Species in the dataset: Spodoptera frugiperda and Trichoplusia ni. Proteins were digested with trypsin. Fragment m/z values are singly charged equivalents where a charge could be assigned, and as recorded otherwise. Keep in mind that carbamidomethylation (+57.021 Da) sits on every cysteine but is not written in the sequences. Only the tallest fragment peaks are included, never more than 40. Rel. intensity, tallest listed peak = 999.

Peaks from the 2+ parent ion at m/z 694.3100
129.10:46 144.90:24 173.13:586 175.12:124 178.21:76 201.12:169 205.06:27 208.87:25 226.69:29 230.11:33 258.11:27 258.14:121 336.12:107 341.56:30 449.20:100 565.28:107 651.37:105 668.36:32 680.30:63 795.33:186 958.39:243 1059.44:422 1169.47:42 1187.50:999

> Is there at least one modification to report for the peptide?
Nope.

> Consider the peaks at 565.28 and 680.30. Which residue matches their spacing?
The spacing of 115.02 matches aspartate (D), whose residue mass is 115.03.

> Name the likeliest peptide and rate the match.
TVGATYDDFQDR [99%]

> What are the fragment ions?
y10 (1187.50), a2 (173.13), y8 (1059.44), y7 (958.39), y6 (795.33), b2 (201.12), y1 (175.12), b3 (258.14), y4 (565.28), y5 (680.30), internal-GAT (230.11)

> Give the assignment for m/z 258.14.
m/z 258.14 corresponds to b3, i.e. the first 3 residues (TVG), charge 1+.

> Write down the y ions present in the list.
y1, y4, y5, y6, y7, y8 and y10.